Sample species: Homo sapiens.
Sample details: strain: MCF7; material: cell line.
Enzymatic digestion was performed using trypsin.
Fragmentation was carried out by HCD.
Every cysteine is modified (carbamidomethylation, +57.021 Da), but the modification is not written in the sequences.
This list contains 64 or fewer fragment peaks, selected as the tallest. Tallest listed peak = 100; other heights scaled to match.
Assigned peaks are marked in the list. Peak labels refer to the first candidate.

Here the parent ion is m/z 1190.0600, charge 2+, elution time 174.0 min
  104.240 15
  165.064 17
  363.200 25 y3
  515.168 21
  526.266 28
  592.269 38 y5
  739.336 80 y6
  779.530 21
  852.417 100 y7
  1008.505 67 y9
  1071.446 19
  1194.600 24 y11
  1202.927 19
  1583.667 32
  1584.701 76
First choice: YGLGYQLCDNSVGVLFNDSTR selected as M+1 [low, 60%]; YGLGYQLCDN(+0.98)SVGVLFNDSTR [very low, 30%]
From protein: Serine/threonine-protein kinase PLK1 (PLK1, P53350)
Measured neutral mass: 2378.105 Da (M+1 peak)